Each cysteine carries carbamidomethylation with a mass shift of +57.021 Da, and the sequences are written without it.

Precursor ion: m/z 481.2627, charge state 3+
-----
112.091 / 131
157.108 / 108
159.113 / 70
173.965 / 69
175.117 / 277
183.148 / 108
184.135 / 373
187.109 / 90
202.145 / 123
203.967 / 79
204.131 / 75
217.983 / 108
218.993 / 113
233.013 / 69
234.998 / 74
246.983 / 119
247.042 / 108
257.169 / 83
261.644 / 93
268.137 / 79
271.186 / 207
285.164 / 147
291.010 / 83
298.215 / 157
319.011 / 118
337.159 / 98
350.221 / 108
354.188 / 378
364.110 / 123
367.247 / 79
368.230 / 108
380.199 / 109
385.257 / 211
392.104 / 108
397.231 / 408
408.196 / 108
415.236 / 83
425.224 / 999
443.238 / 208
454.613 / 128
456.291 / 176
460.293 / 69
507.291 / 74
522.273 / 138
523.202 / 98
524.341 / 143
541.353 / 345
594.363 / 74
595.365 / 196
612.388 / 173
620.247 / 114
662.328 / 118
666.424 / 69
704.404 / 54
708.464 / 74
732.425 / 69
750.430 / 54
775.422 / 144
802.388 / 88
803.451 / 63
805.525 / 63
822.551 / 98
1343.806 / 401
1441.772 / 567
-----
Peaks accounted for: 175.12 -> y1 +R | 541.35 -> y4 +PLR | 271.19 -> y4(2+) | 612.39 -> y5 +A | 460.29 -> y8(2+) +PPL | 285.16 -> b2 +RQ | 523.20 -> b4 +S(ph)A | 620.25 -> b5 +P | 157.11 -> y1-H2O | 595.37 -> y5-NH3 | 268.14 -> b2-NH3 | 354.19 -> b3-H3PO4 | 425.22 -> b4-H3PO4 | 522.27 -> b5-H3PO4 | 261.64 -> b5-H3PO4(2+) | 732.43 -> b7-H3PO4 | 803.45 -> b8-H3PO4 | 507.29 -> b10-H3PO4(2+) | 257.17 -> a2 | 1441.77 -> precursor
ID: RQS(ph)APPLAPLRR
Confidence in the match: 99%
Could also be: none close
Mass error: -3.6 ppm; Matched intensity: 44%; Measured neutral mass: 1440.766 Da

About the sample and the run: Conditions of this sample: organism: Hordeum vulgare; strain: Golden Promise; material: embryo; extract: phosphopeptide enrichment (HAMMOC, titania). Protein digestion was performed with trypsin. What were the spectra measured on? TripleTOF 5600.